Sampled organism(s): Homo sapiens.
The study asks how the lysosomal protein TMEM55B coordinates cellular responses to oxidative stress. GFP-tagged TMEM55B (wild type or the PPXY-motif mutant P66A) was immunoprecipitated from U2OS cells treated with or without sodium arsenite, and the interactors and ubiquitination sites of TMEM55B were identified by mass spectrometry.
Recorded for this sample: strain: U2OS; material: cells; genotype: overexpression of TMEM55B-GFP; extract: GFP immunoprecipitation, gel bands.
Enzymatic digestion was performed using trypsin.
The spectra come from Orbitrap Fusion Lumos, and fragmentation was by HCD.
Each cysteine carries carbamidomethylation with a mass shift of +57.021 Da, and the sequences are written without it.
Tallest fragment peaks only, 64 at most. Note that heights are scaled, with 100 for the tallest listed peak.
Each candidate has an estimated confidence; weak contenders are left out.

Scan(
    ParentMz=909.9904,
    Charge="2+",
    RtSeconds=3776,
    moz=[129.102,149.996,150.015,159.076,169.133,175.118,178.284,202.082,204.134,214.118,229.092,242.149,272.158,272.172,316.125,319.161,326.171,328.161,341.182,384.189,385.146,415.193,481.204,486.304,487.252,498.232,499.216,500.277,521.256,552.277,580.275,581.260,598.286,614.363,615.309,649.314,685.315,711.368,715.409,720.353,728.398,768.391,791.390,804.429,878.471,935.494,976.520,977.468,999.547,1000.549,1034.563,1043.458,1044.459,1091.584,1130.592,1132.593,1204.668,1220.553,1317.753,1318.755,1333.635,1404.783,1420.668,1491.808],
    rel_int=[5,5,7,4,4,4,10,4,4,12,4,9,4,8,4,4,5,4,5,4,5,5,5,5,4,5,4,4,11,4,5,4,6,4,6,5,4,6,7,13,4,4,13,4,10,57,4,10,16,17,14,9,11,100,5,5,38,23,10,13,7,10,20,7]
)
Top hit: VNNSSLIGVGYTQTLRP
ID confidence: almost certain
Alternative assignments: none in contention
Share of listed intensity explained: 54% | Bonds covered: 13 of 16 | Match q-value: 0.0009 | Protein: Non-selective voltage-gated ion channel VDAC2 (VDAC2, P45880) | Measured neutral mass: 1817.966 Da | Specificity: one end was not made by the enzyme | Order not shown by the fragments: V1-N2, T14-L15, R16-P17
Fragment matches: 1091.584 y10 | 935.494 y8 | 1204.668 y11 | 1034.563 y9 | 1318.755 y12 13C | 214.118 b2 | 1317.753 y12 | 1404.783 y13 | 878.471 y7 | 272.172 y2 | 715.409 y6 | 1491.808 y14 | 711.368 b7-NH3 | 615.309 b6 | 598.286 b6-NH3 | 415.193 b4 | 486.304 y4 | 328.161 b3 | 202.082 int(NS) | 229.092 int(NN) | 614.363 y5 | 768.391 b8-NH3 | 316.125 int(NNS) | 728.398 b7